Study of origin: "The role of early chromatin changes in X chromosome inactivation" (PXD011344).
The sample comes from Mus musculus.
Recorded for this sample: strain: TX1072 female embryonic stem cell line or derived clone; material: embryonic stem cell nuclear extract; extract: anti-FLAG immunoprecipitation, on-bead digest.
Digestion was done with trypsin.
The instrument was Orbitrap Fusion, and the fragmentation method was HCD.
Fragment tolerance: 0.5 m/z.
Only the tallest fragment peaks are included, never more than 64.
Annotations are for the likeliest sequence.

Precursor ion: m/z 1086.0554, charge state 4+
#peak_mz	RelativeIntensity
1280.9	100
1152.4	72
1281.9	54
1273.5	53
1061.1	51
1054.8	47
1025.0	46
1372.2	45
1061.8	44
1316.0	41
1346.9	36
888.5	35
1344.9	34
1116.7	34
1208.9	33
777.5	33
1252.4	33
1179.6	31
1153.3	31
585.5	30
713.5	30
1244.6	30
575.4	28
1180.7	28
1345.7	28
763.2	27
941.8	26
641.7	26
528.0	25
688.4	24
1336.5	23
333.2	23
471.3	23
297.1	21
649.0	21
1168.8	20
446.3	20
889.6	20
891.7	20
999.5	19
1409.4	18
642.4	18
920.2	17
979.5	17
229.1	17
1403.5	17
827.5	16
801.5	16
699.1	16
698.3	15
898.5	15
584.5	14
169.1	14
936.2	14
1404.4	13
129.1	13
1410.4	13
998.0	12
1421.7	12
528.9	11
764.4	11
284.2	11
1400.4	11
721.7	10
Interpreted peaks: 333.2 [y3] | 446.3 [y4] | 575.4 [y5] | 688.4 [y6] | 801.5 [y7] | 888.5 [y8] | 1179.6 [y10] | 1421.7 [y12] | 1116.7 [y19++] | 1152.4 [y20++] | 1208.9 [y21++] | 1252.4 [y22++] | 1280.9 [y23++] | 1344.9 [y24++] | 1409.4 [y25++] | 1316.0 [y35+++] | 229.1 [b2] | 585.5 [b11++] | 641.7 [b12++] | 763.2 [b14++] | 827.5 [b15++] | 891.7 [b16++] | 920.2 [b17++] | 1346.9 [b25++] | 1403.5 [b26++] | 936.2 [b26+++] | 129.1 [y1-H2O] | 999.5 [y9-NH3] | 1400.4 [y25-H2O++] | 898.5 [b25+++ or a9] | 889.6 [y8 M+1] | 1180.7 [y10 M+1]
Peptide: LDPAQSASRENLLEEQGSIALRQGQIDNQYQSLLELGEK
Est. probability: 99%
PTMs: none
Chemical formula: C184H302N54O67
Error: +0.9 ppm
Matched intensity: 52%
Cleavages seen: 21 of 38
From protein: Isoform 2 of Spectrin alpha chain, non-erythrocytic 1 (Sptan1, P16546-2)
Protein's organism: Mus musculus
Measured neutral mass: 4340.192 Da
Residues the ladder does not order: L1-D2, P3-A4, Q5-N11, L13-E14, L21-Q25, N28-Q29, Y30-Q31, G37-K39